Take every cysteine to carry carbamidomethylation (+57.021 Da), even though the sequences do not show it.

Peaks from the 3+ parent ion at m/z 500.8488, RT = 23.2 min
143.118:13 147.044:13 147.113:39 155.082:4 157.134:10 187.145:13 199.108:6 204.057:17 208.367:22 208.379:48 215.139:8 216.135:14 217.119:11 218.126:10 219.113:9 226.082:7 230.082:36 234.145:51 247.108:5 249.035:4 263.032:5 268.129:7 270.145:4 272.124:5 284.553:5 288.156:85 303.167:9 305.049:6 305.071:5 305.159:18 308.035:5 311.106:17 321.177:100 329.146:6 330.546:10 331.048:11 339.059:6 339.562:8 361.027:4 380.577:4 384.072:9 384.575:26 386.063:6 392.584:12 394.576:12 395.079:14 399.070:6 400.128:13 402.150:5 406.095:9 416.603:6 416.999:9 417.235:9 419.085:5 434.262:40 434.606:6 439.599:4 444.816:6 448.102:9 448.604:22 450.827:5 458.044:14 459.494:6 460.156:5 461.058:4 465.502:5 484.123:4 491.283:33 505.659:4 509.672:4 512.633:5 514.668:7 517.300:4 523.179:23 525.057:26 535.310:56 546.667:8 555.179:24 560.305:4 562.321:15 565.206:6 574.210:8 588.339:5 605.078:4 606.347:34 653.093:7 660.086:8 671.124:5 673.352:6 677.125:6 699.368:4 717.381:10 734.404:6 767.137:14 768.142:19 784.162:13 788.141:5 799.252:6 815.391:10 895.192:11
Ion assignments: 147.11 y1 +K | 234.15 y2 +S | 321.18 y3 +S | 434.26 y4 +I | 535.31 y5 +T | 606.35 y6 +A | 734.40 y7 +Q | 311.11 b2 +YM(+15.99) | 653.09 b4 +CE(+52.91) | 767.14 b5 +N | 895.19 b6 +Q | 216.14 y2-18 | 217.12 y2-17 | 303.17 y3-18 | 417.24 y4-17 | 517.30 y5-18 | 588.34 y6-18 | 717.38 y7-17 | 247.11 b2-64 | 270.15 internal ISS-18 | 288.16 internal ISS
ID: YM(+15.99)CENQATISSK with an iron(III) ion in place of three protons (+52.911 Da) (unlocalised) [fairly confident, 90%]
Protein's organism: Mus musculus

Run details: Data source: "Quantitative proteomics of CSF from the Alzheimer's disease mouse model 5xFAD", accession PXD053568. Sample source (organism): Mus musculus. Sample conditions: material: cerebrospinal fluid. Proteolysis: trypsin. Instrument: Q Exactive HF; fragmentation: HCD.